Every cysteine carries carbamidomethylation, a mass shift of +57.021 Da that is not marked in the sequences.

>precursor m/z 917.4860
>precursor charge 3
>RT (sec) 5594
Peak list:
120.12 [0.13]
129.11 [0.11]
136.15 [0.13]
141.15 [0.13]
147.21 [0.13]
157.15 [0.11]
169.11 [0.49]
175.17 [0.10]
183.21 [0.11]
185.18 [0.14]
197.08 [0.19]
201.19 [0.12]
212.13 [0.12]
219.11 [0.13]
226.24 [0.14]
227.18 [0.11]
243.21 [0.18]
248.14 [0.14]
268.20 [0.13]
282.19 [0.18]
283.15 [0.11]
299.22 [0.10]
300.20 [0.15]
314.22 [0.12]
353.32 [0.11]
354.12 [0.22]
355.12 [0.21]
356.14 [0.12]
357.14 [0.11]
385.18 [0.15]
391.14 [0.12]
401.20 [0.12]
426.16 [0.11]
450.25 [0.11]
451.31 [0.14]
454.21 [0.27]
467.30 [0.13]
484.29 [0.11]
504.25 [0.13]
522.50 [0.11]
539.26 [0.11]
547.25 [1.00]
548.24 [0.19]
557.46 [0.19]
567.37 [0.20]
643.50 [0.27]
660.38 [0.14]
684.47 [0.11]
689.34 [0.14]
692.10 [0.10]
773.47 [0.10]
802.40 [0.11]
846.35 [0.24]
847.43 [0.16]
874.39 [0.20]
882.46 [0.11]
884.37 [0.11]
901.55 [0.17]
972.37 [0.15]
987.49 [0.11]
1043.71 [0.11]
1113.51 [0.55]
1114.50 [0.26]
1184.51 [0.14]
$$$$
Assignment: FAGDLGQLVAAQNPALAPVAGQ[Deamidated]IPSDTK, fairly high, 95%
Modified residues: deamidation on Q22
Calculated mass: 2749.4287 Da
Precursor mass error: +2.7 ppm
Share of listed intensity explained: 41%
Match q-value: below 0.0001
Measured neutral mass: 2749.436 Da
Marked peaks: immonium F (120.12), y1 (147.21), b2 (219.11), y2 (248.14), b4 (391.14), y4 (450.25), b5 (504.25), y5 (547.25), y5 isotope (548.24), y11++ (557.46), y6 (660.38), b7 (689.34), b14++ (692.10), b8 (802.40), y8 (846.35), y8 isotope (847.43), b9-NH3 (884.37), b9 (901.55), y11 (1113.51), y11 isotope (1114.50), y12 (1184.51)

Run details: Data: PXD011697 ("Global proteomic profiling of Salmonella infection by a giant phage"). The sample is from Salmonella phage SPN3US. The sample: material: cells; medium: M9CA medium with glucose. The sample was digested using trypsin. The measurements were made on Orbitrap Fusion Lumos. Low-resolution MS/MS; allow 0.5 m/z on fragment masses.